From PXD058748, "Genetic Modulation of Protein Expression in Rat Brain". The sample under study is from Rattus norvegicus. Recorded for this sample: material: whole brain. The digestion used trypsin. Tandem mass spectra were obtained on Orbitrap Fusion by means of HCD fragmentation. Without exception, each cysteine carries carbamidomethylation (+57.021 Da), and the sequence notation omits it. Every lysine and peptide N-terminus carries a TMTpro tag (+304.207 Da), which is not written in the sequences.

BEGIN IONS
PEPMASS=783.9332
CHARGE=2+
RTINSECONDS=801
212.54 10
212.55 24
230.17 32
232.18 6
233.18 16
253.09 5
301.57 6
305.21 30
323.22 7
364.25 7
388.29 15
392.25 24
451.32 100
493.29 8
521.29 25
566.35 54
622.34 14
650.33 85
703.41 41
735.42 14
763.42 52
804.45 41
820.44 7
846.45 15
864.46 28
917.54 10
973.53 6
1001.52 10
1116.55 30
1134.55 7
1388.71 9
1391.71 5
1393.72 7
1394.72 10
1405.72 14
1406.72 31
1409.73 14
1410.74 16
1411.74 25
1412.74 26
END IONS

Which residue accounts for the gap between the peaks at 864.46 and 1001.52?
The spacing comes out at 137.06. That corresponds to histidine (H), residue mass 137.06.

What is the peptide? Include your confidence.
SEEITHDK 0.99

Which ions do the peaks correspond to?
y1 451.32, y2 566.35, y3 703.41, y4 804.45, y5 917.54, b1 392.25, b2 521.29, b3 650.33, b4 763.42, b5 864.46, b6 1001.52, b7 1116.55, b5-H2O 846.45, a1 364.25, a2 493.29, a3 622.34, a4 735.42, a6 973.53, int. HD 253.09, tag ion 305.21

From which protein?
E3 ubiquitin-protein ligase (Ubr1, D5MTG9), residues 1010 to 1017; the same sequence is also encoded elsewhere (other genes: 1).

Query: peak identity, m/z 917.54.
Ion y5 is the peak at m/z 917.54: the last 5 residues (ITHDK), charge 1+.

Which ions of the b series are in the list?
b1, b2, b3, b4, b5, b6 and b7.

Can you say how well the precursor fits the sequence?
The m/z should be 783.9346 in theory, so the error is -1.8 ppm.